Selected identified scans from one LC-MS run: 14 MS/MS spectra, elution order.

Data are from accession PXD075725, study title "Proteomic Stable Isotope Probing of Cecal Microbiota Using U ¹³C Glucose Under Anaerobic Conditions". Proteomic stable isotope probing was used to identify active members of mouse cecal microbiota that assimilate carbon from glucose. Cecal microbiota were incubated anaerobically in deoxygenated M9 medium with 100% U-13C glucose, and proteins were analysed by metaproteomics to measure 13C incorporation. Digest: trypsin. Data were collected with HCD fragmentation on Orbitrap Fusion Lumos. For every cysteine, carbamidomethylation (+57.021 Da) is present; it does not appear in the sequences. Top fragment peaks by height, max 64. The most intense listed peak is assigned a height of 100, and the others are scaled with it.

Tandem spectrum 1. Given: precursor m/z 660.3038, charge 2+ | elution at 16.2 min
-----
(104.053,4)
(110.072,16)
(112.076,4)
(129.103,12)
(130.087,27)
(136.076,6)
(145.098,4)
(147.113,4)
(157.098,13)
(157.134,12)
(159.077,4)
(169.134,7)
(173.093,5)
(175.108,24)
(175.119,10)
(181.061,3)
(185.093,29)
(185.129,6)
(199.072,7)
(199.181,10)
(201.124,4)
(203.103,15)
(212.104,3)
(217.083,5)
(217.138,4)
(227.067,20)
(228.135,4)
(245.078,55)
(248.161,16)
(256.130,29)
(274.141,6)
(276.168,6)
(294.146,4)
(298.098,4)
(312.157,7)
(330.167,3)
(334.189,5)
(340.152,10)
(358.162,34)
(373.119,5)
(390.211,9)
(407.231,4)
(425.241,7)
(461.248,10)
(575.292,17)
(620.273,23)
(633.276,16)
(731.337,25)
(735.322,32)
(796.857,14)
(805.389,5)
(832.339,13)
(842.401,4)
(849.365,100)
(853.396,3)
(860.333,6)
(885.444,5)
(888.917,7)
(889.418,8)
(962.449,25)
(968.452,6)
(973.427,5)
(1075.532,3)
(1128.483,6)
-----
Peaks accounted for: 849.365 y7, 245.078 b2, 358.162 b3, 735.322 y6, 962.449 y8, 227.067 b2-H2O, 575.292 y5, 832.339 y7-NH3, 340.152 b3-H2O, 461.248 y4, 175.119 y1, 390.211 y3, 276.168 y2, 217.083 a2, 228.135 int(IN), 330.167 a3, 1075.532 y9
Putative IDs:
1) EDLINCNANTR (prob. 99%)
Modifications: only the fixed ones; Share of listed intensity explained: 45%; Neutral mass: 1318.593 Da
Probably co-isolated: TTAIMPVHCYGKPCDTK (3+), giving 147.113 y1, 203.103 b2, 248.161 y2, 274.141 b3, 620.273 y5, 805.389 y7, 968.452 y8, 1128.483 y9

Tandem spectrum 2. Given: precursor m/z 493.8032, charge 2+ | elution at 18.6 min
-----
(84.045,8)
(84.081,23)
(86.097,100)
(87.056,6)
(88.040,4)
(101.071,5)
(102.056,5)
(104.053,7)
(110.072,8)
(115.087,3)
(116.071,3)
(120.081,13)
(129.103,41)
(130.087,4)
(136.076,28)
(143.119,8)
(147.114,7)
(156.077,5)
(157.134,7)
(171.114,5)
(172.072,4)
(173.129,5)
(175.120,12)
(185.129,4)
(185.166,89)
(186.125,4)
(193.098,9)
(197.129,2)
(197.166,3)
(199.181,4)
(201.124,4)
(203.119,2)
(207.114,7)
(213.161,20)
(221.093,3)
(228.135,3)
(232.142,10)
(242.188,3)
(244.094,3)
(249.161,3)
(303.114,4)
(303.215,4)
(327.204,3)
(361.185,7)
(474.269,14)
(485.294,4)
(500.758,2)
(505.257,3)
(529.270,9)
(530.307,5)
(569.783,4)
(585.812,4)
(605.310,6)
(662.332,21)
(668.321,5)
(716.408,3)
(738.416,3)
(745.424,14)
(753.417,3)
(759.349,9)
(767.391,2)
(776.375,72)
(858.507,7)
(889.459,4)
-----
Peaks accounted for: 86.097 L/I immonium, 84.081 K-NH3 immonium, 745.424 y7, 175.120 y1, 84.045 E-H2O immonium, 858.507 y8, 102.056 E immonium, 485.294 parent-NH3²⁺, 242.188 b2
Putative IDs:
1) KLSEALGLR (prob. 90%)
Modifications: none; Share of listed intensity explained: 25%; Neutral mass: 985.592 Da
Probably co-isolated: VINGMIEGR (2+), giving 213.161 b2, 232.142 y2, 327.204 b3, 361.185 y3, 474.269 y4, 605.310 y5, 662.332 y6, 776.375 y7, 889.459 y8

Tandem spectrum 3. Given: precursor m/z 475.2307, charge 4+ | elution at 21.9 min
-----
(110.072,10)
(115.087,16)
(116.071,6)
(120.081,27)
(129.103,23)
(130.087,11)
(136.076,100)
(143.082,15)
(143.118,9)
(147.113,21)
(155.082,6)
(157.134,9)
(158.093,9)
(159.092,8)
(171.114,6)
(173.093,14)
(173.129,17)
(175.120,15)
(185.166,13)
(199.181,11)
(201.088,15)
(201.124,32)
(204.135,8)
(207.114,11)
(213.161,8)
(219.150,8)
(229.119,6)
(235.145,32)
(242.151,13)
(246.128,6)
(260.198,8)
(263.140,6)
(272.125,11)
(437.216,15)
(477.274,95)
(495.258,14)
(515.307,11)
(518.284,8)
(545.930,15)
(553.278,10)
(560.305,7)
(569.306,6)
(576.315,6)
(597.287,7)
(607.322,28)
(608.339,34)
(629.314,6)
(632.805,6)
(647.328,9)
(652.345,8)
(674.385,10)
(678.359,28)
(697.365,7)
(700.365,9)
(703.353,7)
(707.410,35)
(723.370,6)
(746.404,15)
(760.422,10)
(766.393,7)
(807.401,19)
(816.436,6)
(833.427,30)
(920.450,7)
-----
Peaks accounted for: 136.076 Y immonium, 235.145 a2, 129.103 y1-H2O, 147.113 y1, 545.930 y14³⁺, 130.087 y1-NH3, 110.072 H immonium, 159.092 W immonium, 204.135 y2, 560.305 y5, 697.365 y6, 263.140 b2
Putative IDs:
1) YVCSTHGPIWHENIGK (prob. 90%)
Modifications: only the fixed ones; Share of listed intensity explained: 25%; Neutral mass: 1896.894 Da
Probably co-isolated: AGIVIYNAK (2+), giving 242.151 b3, 495.258 y4, 608.339 y5, 707.410 y6

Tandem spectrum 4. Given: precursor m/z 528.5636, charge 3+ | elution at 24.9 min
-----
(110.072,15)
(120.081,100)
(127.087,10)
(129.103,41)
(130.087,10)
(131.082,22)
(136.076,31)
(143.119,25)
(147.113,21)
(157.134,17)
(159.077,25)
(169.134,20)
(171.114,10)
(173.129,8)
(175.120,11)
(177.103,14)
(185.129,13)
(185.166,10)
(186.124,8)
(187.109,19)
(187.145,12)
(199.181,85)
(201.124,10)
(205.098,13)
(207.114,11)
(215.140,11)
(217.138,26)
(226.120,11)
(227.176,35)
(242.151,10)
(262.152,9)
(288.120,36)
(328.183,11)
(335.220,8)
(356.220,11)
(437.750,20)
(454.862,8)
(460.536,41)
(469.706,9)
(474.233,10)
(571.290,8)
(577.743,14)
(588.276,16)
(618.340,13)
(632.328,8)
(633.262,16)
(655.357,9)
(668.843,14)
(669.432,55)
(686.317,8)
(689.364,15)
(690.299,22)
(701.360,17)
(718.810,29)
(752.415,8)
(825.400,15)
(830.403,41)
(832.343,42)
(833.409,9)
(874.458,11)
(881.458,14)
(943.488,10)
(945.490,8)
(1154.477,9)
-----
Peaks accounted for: 120.081 F immonium, 460.536 y11³⁺, 129.103 y1-H2O, 136.076 Y immonium, 718.810 y12²⁺, 690.299 y11²⁺, 147.113 y1, 633.262 y10-NH3²⁺, 110.072 H immonium, 577.743 y9²⁺, 177.103 a2, 205.098 b2, 130.087 y1-NH3, 469.706 y7²⁺, 1154.477 y9, 571.290 y4, 686.317 y5
Putative IDs:
1) FGPQTDDHDYNFK (prob. 99%)
Modifications: none; Share of listed intensity explained: 33%; Neutral mass: 1582.669 Da

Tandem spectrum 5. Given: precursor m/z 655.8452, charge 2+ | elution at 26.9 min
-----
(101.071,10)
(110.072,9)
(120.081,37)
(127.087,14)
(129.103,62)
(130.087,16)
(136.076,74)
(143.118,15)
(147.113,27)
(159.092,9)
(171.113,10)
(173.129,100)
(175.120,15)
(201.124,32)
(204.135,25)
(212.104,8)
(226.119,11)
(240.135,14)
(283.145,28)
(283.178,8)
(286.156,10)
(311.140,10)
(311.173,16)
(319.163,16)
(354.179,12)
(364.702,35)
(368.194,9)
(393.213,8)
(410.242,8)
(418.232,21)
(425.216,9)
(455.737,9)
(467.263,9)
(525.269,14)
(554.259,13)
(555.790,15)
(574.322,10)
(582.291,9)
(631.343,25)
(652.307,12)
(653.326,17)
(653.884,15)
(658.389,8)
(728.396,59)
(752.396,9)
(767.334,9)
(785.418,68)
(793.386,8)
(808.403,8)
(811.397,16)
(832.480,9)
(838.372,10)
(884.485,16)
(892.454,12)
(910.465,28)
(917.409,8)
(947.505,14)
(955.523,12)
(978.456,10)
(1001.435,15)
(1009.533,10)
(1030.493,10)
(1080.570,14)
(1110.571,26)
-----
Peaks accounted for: 173.129 a2, 136.076 Y immonium, 129.103 y1-H2O, 201.124 b2, 147.113 y1, 1110.571 y9, 130.087 y1-NH3, 555.790 y9²⁺, 947.505 y8, 832.480 y7
Putative IDs:
1) TVYDEVDKTIK (prob. 90%)
Modifications: none; Share of listed intensity explained: 31%; Neutral mass: 1309.676 Da
Probably co-isolated: EKPQQAEVVAVGPGGVVDGK (3+), giving 204.135 y2, 319.163 y3, 418.232 y4, 574.322 y6, 631.343 y7, 728.396 y8, 785.418 y9, 811.397 b7, 884.485 y10, 910.465 b8, 955.523 y11, 1009.533 b9, 1080.570 b10

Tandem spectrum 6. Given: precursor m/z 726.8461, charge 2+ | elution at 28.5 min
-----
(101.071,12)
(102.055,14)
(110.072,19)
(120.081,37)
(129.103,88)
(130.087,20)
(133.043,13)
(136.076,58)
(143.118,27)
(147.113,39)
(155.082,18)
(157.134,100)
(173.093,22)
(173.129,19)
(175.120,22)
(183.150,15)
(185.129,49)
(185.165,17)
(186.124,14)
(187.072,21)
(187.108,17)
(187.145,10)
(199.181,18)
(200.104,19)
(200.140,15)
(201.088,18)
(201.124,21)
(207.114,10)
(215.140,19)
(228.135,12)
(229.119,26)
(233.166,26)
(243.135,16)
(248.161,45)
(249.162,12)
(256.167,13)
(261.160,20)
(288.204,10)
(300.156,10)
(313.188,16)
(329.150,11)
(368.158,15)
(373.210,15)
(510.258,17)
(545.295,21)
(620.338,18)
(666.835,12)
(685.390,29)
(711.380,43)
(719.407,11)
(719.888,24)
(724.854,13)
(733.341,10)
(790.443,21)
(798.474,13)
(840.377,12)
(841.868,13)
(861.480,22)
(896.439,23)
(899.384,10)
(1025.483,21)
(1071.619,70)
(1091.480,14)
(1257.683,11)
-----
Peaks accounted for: 129.103 y1-H2O, 147.113 y1, 120.081 F immonium, 229.119 b2, 896.439 y8, 1025.483 y9, 201.124 a2, 130.087 y1-NH3, 510.258 y4, 102.055 E immonium, 101.071 Q immonium, 300.156 b3
Putative IDs:
1) LDAQEGETVTFDK (prob. 90%)
Modifications: none; Share of listed intensity explained: 23%; Neutral mass: 1451.678 Da

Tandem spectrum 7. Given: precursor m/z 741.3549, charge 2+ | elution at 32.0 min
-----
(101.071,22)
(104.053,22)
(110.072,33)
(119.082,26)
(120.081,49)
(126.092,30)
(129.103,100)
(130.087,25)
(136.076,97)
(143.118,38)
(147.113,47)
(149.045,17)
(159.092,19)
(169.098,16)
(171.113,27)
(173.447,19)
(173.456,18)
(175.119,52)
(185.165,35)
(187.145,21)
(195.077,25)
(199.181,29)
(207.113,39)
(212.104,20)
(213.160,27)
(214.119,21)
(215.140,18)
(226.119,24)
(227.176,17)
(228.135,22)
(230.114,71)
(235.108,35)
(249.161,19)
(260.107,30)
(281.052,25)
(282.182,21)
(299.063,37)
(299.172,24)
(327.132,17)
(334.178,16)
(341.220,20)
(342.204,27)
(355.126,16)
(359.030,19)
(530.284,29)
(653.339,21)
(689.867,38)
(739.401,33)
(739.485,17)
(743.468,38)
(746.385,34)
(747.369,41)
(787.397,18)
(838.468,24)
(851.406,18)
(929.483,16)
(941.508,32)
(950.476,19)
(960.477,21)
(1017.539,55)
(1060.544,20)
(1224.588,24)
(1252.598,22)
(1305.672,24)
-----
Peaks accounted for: 129.103 y1-H2O, 230.114 b2, 120.081 F immonium, 147.113 y1, 130.087 y1-NH3, 1252.598 y10, 101.071 Q immonium, 212.104 b2-H2O, 950.476 y7, 159.092 W immonium, 851.406 y6
Putative IDs:
1) TQSSQVQQDFWK (prob. 90%)
Modifications: none; Share of listed intensity explained: 22%; Neutral mass: 1480.695 Da

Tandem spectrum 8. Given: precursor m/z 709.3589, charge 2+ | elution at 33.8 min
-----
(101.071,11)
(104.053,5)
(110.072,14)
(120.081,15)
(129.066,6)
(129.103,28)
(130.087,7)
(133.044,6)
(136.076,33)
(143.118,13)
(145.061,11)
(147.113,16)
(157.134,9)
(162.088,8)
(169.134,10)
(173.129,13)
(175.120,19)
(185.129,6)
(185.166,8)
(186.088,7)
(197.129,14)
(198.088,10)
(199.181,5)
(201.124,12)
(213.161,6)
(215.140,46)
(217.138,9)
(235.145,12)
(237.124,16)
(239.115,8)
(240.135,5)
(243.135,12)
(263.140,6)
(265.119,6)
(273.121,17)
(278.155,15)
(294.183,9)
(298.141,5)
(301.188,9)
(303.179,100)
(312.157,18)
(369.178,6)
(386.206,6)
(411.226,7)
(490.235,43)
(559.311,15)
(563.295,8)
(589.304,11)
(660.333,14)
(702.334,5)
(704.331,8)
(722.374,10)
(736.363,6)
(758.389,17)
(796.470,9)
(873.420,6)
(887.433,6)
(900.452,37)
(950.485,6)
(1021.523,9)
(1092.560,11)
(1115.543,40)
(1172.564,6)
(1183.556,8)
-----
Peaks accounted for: 303.179 y2, 1115.543 b9, 175.120 y1, 758.389 b6, 660.333 y5, 101.071 Q immonium, 217.138 a2, 887.433 b7, 104.053 M immonium
Putative IDs:
1) LMRIEDELDQR (prob. 90%)
Modifications: none; Share of listed intensity explained: 25%; Neutral mass: 1416.703 Da
Probably co-isolated: EISGQPVDVPDMK (2+), giving 147.113 y1, 243.135 b2, 278.155 y2, 490.235 y4, 589.304 y5, 704.331 y6, 900.452 y8, 1172.564 y11

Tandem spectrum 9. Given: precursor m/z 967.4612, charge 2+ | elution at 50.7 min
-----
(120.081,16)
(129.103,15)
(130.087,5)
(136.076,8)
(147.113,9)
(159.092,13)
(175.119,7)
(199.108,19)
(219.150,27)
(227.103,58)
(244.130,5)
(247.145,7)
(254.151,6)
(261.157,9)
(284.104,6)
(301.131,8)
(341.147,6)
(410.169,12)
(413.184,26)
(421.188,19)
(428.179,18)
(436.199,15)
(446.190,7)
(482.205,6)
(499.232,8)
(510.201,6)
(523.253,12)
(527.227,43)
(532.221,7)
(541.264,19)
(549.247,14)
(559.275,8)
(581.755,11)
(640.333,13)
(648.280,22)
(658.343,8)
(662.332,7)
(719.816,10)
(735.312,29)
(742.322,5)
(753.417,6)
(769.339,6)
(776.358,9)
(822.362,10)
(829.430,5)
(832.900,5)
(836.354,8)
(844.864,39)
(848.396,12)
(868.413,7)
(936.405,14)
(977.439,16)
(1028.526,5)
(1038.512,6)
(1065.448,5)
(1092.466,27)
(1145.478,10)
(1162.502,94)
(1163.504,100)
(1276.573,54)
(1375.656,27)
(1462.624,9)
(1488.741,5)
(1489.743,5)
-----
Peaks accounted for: 1163.504 y10, 735.312 y6, 1092.466 y9, 1375.656 y12, 648.280 y5, 541.264 b6-H2O, 428.179 b5-H2O, 977.439 y8, 436.199 y3, 640.333 b7-H2O, 848.396 y7, 559.275 b6, 658.343 b7, 175.119 y1, 446.190 b5, 753.417 b8-H2O, 1489.743 y13 iso1, 1488.741 y13
Putative IDs:
1) TADGTIVLADEISPDTCR (prob. 99%)
Modifications: only the fixed ones; Share of listed intensity explained: 33%; Neutral mass: 1932.908 Da

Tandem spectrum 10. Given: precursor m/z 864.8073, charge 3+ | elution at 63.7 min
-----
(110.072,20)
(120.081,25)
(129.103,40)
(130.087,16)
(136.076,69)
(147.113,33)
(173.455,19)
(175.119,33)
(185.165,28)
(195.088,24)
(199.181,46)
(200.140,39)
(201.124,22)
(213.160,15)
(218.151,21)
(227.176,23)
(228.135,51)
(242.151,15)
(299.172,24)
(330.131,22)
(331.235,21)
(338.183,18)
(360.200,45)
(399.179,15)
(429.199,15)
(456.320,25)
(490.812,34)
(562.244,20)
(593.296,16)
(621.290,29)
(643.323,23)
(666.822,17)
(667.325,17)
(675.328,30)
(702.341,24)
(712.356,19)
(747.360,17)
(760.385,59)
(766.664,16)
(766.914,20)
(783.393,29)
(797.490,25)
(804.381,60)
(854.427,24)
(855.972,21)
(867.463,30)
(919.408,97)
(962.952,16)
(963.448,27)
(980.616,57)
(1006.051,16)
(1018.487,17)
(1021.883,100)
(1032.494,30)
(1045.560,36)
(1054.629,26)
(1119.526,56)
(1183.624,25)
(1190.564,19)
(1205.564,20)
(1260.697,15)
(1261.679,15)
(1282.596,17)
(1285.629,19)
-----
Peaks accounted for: 980.616 y9, 199.181 a2, 129.103 y1-H2O, 490.812 y9²⁺, 147.113 y1, 1183.624 y21²⁺, 456.320 y4, 227.176 b2, 855.972 y15²⁺, 130.087 y1-NH3
Putative IDs:
1) IINNQEVAEKMNDLPDALKPLVK (prob. 90%)
Modifications: none; Share of listed intensity explained: 17%; Neutral mass: 2591.400 Da
Probably co-isolated: HGGFYLGSIGGPAAILAK (2+), giving 195.088 b2, 218.151 y2, 331.235 y3, 399.179 b4, 562.244 b5, 675.328 b6, 797.490 y9, 1054.629 y12, 1285.629 b14

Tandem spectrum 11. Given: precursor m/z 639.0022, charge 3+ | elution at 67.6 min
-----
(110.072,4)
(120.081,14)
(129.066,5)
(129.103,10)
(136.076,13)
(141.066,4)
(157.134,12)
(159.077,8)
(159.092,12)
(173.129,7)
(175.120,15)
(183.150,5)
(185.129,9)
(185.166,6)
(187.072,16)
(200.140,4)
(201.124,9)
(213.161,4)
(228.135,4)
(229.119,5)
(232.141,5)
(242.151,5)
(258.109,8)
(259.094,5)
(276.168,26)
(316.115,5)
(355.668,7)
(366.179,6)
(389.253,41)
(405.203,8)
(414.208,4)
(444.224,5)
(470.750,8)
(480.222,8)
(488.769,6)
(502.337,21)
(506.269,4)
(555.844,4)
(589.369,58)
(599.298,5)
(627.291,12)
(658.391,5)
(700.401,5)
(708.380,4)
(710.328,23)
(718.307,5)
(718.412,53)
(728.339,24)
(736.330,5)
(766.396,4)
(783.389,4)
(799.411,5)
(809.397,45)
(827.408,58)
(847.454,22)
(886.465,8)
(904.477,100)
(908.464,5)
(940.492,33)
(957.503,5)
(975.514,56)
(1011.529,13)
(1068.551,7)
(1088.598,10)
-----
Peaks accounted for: 904.477 y8, 589.369 y5, 827.408 b7, 975.514 y9, 718.412 y6, 809.397 b7-H2O, 389.253 y3, 940.492 b8, 276.168 y2, 728.339 b6, 710.328 b6-H2O, 847.454 y7, 502.337 y4, 187.072 int(GE), 175.120 y1, 120.081 F immonium, 1011.529 b9, 627.291 b5, 157.134 int(LA-CO), 1088.598 y10, 201.124 a2, 185.129 int(LA), 480.222 b4, 405.203 b7-H2O²⁺, 159.077 int(GE-CO), 258.109 int(AGE), 886.465 y8-H2O, 470.750 b8²⁺, 1068.551 b10, 355.668 b6-H2O²⁺, 185.166 int(VL-CO), 366.179 b3, 700.401 y6-H2O, 242.151 int(LAG), 229.119 b2, 259.094 int(EE), 316.115 int(GEE), 799.411 a7, 599.298 b11²⁺, 957.503 y9-H2O, 444.224 y8-NH3²⁺, 129.066 int(AG), 110.072 H immonium, 506.269 b9²⁺, 414.208 b7²⁺, 213.161 int(VL)
Putative IDs:
1) DLHNFTVLAGEESIITR (prob. 99%)
Modifications: none; Share of listed intensity explained: 88%; Neutral mass: 1913.985 Da

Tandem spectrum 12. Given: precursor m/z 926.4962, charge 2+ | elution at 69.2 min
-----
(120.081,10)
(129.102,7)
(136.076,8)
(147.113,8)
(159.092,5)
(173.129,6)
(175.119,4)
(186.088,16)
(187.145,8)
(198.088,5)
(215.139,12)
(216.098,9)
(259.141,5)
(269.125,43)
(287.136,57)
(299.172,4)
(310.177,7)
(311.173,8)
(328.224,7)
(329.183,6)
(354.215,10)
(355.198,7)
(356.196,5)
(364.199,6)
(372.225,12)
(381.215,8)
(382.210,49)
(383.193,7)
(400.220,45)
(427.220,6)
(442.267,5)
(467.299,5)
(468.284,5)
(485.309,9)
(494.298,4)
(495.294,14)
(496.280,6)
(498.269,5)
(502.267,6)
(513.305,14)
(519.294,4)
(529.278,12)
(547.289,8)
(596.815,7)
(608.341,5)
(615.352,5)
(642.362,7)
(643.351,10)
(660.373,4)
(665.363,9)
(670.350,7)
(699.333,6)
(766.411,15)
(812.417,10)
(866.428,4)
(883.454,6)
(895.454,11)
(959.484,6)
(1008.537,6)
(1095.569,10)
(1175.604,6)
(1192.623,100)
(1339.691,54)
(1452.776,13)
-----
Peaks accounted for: 1192.623 y11, 287.136 b3, 1339.691 y12, 382.210 b4-H2O, 400.220 b4, 269.125 b3-H2O, 186.088 b2, 766.411 y7, 513.305 b5, 495.294 b5-H2O, 1452.776 y13, 372.225 a4, 215.139 int(TL), 895.454 y8, 1095.569 y10, 120.081 F immonium, 643.351 b6-NH3, 665.363 y6, 485.309 a5, 216.098 int(NT), 136.076 Y immonium, 381.215 y3, 147.113 y1, 187.145 int(TL-CO), 311.173 int(NTL-H2O), 129.102 y1-H2O, 642.362 b6-H2O, 328.224 int(TLI), 310.177 y2, 670.350 y12²⁺, 596.815 y11²⁺, 383.193 b4-NH3, 496.280 b5-NH3, 1175.604 y11-NH3, 329.183 int(NTL), 427.220 int(PSLE), 1008.537 y9, 442.267 int(NTLI), 198.088 int(NT-H2O), 259.141 a3, 356.196 int(GNIA), 608.341 y5, 494.298 y4, 660.373 b6, 299.172 int(NIA)
Putative IDs:
1) ANTLIFPSLETGNIAYK (prob. 99%)
Modifications: none; Share of listed intensity explained: 85%; Neutral mass: 1850.978 Da

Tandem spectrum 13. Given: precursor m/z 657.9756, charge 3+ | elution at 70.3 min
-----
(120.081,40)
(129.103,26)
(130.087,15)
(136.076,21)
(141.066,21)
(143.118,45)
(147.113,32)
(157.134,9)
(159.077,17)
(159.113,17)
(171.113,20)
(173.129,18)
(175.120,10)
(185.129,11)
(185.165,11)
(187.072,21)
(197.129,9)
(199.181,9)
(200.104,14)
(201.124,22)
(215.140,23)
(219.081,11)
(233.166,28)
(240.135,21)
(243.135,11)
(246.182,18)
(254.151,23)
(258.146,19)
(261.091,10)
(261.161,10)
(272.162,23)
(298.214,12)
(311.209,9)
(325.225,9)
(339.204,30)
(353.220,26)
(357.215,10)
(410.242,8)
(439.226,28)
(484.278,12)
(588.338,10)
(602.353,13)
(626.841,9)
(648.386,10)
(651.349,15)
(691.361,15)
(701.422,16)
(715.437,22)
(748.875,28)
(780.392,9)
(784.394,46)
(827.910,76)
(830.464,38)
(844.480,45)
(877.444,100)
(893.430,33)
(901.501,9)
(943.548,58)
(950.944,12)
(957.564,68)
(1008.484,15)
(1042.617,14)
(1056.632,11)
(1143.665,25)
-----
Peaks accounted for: 827.910 y14²⁺, 784.394 y13²⁺, 120.081 F immonium, 893.430 y15²⁺, 147.113 y1, 748.875 y12²⁺, 129.103 y1-H2O, 187.072 b2, 246.182 y2, 159.077 a2, 130.087 y1-NH3, 691.361 y11²⁺, 950.944 y16²⁺, 626.841 y10²⁺
Putative IDs:
1) ADMSADEFAENFRELVK (prob. 99%)
Modifications: none; Share of listed intensity explained: 27%; Neutral mass: 1970.905 Da
Probably co-isolated: GLTVLELNDLVK (2+), giving 171.113 b2, 272.162 b3, 588.338 y5, 701.422 y6, 830.464 y7, 943.548 y8, 1042.617 y9, 1143.665 y10

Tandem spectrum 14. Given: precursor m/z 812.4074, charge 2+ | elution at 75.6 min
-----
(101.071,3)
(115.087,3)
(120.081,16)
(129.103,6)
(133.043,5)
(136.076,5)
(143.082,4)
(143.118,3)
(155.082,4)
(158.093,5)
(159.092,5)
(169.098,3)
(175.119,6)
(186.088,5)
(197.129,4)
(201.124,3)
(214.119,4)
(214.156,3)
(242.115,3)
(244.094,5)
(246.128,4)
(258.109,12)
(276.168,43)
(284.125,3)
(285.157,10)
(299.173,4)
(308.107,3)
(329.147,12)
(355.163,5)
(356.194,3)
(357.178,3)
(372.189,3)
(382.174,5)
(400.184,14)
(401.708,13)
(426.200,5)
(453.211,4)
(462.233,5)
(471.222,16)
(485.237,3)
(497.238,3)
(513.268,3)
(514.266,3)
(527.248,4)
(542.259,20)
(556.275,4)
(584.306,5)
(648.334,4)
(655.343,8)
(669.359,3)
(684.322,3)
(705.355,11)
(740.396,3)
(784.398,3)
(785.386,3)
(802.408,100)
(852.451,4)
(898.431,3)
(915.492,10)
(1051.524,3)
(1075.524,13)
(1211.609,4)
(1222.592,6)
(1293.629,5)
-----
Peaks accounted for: 285.157 b3, 129.103 y1-H2O, 158.093 a2, 186.088 b2, 852.451 y8, 1211.609 y11, 101.071 Q immonium
Putative IDs:
1) NAVQDMLSSTISVMK (prob. 90%)
Modifications: none; Share of listed intensity explained: 7%; Neutral mass: 1622.800 Da